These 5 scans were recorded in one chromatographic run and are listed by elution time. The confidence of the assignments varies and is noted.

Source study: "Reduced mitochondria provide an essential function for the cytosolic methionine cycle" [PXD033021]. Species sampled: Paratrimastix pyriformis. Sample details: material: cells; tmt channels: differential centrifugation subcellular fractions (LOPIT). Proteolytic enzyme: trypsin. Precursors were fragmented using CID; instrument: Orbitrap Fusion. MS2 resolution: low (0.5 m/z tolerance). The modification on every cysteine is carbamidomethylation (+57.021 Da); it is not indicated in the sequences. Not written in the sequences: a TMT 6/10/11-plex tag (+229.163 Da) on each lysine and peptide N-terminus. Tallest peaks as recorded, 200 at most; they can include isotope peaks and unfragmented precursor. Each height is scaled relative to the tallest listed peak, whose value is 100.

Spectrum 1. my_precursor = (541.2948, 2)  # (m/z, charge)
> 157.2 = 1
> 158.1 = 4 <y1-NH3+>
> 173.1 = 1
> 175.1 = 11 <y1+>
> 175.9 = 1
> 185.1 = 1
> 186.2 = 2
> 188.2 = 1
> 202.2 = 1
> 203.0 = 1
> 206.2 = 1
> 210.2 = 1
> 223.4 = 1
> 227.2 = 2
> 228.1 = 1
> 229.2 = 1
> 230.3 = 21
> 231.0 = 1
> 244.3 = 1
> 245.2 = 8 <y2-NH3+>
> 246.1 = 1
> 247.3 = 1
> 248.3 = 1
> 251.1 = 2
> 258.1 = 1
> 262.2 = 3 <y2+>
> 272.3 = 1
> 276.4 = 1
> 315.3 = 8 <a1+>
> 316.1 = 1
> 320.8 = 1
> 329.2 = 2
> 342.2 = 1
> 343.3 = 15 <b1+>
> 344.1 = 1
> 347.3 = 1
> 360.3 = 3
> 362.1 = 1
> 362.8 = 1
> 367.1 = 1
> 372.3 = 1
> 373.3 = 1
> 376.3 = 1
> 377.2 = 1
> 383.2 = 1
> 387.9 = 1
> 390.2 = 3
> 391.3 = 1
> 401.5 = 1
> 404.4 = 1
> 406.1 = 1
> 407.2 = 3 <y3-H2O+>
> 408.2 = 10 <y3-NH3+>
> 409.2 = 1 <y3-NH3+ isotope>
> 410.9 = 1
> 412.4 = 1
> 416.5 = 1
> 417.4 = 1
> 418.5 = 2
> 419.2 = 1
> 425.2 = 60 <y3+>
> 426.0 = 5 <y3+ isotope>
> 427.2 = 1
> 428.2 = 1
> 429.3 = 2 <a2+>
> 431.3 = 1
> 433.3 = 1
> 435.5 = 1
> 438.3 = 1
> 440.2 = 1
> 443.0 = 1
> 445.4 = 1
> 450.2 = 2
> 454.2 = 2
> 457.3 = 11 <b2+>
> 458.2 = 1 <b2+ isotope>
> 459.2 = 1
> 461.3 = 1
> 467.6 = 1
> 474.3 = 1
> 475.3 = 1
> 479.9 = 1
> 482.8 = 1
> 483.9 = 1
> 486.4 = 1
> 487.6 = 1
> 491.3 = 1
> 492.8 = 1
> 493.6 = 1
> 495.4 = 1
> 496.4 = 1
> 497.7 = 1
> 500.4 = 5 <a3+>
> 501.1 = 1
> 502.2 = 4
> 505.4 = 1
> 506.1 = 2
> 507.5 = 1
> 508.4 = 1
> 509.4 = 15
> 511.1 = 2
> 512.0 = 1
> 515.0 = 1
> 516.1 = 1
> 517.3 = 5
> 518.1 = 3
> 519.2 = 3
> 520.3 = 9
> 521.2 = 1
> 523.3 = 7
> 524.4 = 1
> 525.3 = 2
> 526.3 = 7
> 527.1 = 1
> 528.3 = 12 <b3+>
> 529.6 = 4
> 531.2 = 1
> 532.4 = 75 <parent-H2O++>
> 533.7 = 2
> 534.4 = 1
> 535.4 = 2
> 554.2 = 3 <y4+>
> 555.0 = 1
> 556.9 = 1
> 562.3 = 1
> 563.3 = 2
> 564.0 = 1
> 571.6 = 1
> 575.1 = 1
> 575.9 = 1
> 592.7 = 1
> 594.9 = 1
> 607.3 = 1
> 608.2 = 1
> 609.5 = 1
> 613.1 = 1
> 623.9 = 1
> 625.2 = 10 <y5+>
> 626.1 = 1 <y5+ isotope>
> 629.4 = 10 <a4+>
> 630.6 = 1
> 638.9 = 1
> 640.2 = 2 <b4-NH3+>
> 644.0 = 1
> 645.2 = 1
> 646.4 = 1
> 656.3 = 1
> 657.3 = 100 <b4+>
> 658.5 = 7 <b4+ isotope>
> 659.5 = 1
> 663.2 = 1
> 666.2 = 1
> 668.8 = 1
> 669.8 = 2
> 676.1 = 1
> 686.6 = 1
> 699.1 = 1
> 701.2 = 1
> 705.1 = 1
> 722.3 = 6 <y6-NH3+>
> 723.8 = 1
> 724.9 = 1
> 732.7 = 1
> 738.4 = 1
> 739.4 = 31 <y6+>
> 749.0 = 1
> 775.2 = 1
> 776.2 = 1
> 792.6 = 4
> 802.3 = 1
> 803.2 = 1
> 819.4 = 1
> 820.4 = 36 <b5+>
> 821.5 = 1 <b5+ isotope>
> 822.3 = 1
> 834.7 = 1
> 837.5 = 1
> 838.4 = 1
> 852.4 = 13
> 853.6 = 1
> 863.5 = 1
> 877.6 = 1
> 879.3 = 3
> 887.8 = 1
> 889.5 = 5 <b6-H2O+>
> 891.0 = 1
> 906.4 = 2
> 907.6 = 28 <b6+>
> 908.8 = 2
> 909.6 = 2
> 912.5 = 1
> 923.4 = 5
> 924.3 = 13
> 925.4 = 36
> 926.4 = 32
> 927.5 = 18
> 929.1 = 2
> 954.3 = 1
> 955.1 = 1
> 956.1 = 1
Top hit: LNAEYSR
Estimated confidence: probable, 95%

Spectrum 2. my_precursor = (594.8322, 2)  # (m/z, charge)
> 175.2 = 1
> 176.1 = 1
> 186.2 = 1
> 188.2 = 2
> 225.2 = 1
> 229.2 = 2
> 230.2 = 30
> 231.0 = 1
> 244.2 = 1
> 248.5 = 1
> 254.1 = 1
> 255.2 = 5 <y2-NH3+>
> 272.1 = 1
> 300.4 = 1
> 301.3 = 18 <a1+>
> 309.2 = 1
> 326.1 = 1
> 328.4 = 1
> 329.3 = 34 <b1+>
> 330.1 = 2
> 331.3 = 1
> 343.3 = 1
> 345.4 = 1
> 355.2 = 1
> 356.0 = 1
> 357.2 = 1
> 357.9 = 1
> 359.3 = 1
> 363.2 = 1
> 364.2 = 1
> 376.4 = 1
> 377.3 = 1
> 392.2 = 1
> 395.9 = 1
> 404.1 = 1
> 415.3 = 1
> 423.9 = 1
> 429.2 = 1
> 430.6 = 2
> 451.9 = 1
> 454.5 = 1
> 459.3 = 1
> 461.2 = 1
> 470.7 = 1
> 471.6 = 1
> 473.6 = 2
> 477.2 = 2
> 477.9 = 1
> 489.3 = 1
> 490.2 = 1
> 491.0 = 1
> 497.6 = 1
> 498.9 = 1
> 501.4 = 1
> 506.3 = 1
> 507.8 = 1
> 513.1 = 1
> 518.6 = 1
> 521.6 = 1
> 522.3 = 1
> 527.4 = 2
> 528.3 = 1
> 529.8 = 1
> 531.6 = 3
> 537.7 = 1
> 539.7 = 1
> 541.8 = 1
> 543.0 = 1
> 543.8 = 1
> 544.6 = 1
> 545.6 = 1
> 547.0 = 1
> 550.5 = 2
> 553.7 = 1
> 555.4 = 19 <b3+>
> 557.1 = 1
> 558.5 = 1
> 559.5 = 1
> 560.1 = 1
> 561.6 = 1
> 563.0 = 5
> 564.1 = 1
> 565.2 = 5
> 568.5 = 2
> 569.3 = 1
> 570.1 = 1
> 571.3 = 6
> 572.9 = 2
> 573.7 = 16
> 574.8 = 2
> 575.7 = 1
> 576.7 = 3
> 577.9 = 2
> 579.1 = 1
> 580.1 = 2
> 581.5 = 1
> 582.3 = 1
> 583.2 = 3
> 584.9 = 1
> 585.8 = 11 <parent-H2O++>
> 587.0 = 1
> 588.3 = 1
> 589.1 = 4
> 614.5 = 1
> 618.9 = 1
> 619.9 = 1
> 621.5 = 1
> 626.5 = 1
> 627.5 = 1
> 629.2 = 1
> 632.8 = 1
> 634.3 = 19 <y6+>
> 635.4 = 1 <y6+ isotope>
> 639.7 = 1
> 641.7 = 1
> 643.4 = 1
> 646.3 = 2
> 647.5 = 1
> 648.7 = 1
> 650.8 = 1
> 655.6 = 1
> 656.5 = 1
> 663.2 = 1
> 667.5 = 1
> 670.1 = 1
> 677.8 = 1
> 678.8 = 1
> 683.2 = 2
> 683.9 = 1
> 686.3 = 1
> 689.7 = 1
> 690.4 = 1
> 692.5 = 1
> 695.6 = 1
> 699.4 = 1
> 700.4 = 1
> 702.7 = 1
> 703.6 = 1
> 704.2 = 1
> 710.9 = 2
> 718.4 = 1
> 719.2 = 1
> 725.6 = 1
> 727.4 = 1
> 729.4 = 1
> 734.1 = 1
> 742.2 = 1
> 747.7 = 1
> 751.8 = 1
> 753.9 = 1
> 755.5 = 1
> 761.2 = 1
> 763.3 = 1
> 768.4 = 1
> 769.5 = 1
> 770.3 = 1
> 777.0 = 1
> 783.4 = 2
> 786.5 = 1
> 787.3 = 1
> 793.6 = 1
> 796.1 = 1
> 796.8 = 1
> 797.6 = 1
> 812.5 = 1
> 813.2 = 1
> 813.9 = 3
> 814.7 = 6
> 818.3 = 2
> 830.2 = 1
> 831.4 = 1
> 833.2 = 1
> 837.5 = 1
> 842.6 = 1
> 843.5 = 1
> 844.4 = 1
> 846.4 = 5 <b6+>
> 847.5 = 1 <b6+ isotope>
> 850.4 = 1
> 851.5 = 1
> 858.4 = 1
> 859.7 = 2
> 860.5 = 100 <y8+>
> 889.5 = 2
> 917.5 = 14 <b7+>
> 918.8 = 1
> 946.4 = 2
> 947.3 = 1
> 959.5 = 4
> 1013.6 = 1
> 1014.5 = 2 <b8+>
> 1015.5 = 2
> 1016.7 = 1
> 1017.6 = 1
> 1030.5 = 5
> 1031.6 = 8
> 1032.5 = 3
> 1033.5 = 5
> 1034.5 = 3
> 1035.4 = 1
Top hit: VPEAGYAPR
Estimated confidence: secure, 98%

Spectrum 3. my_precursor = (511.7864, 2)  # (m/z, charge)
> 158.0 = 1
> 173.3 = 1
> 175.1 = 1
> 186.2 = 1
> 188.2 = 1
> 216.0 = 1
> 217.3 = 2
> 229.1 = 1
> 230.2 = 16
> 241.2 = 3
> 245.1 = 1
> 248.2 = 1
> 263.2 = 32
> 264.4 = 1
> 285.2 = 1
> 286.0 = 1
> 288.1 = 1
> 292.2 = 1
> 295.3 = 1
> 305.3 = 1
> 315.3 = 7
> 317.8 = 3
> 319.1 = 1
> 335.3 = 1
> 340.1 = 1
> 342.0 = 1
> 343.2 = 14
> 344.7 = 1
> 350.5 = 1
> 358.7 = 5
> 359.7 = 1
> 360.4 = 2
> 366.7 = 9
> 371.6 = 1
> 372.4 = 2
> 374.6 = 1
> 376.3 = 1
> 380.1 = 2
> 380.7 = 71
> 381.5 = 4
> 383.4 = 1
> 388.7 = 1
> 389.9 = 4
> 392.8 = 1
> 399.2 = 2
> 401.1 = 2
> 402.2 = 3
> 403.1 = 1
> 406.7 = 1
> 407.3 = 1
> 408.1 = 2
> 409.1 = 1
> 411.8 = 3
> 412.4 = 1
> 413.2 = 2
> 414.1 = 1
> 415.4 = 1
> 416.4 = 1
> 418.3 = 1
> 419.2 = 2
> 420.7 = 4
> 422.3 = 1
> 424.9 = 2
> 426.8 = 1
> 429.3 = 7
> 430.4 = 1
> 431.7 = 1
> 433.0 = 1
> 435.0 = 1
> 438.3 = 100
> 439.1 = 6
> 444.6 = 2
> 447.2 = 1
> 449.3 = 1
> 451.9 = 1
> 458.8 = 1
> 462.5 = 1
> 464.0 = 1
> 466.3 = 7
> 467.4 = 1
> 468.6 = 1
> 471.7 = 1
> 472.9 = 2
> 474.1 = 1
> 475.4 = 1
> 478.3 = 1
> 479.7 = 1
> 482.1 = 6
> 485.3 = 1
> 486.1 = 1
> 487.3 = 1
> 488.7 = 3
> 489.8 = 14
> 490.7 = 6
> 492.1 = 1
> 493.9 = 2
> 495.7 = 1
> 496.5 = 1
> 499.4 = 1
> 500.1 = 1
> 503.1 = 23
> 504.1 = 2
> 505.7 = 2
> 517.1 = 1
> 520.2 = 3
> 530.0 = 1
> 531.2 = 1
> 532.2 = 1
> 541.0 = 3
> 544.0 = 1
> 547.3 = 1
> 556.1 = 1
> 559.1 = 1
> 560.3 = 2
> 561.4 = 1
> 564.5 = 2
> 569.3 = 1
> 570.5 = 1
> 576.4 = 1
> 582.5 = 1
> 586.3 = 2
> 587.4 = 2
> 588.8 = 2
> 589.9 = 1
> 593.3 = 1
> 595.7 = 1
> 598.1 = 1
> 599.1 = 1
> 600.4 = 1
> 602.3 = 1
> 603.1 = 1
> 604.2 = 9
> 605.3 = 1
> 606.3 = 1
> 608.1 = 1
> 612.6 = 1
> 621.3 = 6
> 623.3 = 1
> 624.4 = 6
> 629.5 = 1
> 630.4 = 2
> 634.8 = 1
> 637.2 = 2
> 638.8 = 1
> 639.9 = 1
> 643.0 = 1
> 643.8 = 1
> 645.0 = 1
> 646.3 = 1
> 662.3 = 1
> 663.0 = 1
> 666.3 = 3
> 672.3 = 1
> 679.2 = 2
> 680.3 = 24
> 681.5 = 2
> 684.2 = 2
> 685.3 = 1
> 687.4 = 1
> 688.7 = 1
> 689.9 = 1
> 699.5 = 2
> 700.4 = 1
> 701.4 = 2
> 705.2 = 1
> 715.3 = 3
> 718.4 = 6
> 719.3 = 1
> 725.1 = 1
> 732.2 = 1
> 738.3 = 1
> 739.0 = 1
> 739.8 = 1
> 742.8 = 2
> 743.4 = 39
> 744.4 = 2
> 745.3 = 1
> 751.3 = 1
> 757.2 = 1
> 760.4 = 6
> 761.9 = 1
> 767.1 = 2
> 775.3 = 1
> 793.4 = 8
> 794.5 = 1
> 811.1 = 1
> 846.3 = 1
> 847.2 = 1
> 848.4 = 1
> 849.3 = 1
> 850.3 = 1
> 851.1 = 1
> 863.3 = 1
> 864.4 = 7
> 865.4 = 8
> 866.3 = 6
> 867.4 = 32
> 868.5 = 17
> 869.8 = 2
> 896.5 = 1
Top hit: no reliable match

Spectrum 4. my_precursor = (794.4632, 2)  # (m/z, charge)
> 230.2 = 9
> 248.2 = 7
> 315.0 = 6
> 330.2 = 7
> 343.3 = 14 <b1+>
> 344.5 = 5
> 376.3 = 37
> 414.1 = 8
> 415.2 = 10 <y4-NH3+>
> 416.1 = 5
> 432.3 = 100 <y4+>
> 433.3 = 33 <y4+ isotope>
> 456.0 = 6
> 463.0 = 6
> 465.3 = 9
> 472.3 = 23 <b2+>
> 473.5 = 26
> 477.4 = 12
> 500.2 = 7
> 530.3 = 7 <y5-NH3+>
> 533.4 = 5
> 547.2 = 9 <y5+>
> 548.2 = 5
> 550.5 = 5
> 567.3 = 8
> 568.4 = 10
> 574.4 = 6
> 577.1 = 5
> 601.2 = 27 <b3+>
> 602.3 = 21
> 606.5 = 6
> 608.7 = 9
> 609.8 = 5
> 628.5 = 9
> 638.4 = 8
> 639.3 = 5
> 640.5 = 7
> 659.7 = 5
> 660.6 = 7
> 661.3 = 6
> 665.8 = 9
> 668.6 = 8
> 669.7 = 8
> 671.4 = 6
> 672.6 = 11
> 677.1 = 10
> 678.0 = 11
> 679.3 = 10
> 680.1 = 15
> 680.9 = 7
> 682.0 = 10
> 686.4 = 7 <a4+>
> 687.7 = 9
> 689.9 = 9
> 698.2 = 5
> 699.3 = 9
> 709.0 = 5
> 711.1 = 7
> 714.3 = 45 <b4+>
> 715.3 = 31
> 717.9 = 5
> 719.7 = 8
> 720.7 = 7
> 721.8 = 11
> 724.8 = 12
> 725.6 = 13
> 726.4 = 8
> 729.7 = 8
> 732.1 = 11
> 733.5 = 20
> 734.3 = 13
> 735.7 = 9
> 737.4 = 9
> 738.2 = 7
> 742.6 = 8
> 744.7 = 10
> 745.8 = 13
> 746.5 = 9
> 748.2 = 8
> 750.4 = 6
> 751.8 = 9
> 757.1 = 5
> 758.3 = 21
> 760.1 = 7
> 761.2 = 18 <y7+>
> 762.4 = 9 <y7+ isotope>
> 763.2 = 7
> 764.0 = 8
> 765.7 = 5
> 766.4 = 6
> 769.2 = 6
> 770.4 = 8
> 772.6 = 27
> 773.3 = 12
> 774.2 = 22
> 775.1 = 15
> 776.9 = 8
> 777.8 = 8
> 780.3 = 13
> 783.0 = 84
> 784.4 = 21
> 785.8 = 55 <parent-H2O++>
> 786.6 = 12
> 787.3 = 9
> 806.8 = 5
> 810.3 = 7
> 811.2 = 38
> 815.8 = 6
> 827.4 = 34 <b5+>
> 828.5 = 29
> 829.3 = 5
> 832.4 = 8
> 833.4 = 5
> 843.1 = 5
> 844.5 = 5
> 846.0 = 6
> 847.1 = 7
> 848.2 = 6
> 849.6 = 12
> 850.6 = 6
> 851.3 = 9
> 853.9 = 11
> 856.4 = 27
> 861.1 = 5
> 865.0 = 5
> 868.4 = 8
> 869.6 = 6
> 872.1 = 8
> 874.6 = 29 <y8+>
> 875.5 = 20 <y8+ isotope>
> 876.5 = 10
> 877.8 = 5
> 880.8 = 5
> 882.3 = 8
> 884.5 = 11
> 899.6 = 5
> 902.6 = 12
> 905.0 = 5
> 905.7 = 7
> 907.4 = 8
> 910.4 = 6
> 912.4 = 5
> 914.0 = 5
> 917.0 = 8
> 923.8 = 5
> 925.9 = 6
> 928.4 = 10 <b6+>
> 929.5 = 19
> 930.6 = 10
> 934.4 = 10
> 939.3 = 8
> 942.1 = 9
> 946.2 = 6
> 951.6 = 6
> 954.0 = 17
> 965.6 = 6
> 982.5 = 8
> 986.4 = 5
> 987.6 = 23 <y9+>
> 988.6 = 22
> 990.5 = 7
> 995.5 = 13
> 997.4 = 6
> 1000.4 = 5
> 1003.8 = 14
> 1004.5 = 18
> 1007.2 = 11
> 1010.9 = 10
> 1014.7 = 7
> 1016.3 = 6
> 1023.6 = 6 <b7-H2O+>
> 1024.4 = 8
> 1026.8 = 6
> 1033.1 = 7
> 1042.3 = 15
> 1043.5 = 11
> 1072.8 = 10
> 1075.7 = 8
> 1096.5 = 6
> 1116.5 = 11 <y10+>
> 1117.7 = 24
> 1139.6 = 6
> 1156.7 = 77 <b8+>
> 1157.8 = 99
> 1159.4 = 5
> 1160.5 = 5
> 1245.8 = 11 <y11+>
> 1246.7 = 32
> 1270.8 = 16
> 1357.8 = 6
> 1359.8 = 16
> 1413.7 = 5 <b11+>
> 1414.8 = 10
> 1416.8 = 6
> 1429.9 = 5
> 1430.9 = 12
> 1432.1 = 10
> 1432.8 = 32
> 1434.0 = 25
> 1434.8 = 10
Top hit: LEEIITLDLSGR
Estimated confidence: probable, 95%

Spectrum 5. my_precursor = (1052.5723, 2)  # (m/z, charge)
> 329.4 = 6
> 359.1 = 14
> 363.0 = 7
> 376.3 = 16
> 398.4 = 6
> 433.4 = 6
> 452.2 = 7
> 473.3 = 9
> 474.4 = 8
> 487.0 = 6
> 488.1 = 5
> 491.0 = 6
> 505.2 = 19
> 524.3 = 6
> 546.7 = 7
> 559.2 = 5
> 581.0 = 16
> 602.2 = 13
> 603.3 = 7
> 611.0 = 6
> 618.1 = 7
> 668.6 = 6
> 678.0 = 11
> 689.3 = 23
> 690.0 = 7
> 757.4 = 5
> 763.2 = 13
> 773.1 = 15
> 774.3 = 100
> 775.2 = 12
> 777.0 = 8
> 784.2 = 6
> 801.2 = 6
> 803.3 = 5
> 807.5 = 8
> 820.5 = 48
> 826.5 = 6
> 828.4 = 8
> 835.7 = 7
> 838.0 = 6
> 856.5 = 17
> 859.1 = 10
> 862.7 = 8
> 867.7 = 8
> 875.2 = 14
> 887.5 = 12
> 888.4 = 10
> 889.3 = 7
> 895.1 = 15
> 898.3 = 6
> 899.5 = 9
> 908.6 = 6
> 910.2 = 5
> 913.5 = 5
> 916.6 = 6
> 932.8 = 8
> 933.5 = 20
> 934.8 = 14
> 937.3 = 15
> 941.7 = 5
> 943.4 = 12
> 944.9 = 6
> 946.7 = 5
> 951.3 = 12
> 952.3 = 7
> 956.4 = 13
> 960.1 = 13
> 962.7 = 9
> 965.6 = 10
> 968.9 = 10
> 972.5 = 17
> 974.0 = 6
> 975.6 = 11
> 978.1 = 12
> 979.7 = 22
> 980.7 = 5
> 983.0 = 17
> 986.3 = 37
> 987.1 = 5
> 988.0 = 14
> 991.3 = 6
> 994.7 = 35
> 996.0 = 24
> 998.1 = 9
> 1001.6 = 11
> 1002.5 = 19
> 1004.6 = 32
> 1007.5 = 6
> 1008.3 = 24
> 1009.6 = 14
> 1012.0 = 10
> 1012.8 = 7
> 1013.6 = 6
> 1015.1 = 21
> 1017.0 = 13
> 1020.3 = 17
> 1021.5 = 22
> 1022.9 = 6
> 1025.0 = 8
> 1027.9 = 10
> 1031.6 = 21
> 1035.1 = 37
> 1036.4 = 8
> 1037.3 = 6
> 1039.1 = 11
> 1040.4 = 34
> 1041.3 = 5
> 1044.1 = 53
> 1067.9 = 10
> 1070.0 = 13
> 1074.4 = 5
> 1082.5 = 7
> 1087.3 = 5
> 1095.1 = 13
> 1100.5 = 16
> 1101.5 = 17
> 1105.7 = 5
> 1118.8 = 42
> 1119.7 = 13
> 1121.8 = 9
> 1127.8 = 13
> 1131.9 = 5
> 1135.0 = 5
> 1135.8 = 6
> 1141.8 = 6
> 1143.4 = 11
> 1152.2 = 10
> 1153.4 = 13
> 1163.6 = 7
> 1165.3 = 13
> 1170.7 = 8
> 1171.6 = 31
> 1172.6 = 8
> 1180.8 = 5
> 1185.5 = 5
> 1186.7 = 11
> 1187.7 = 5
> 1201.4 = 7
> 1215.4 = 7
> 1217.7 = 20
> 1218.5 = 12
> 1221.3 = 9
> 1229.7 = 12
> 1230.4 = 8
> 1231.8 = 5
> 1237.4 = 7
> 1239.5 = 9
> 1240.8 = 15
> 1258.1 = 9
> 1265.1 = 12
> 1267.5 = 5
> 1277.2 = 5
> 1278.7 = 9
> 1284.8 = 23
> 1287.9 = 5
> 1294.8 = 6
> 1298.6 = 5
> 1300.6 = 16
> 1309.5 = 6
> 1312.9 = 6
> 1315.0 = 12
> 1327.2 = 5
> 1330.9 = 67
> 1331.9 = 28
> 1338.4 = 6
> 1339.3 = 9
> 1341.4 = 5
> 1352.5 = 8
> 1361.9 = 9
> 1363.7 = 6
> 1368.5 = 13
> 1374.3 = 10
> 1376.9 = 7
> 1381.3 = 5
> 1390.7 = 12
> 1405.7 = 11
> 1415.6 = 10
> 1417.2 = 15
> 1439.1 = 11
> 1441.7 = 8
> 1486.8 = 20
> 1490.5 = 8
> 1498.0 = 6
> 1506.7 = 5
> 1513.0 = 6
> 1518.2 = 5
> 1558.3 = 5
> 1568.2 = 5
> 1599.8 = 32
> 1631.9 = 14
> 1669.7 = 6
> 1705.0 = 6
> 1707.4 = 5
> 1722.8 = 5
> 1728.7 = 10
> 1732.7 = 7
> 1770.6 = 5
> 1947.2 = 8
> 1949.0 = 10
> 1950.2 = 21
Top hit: unknown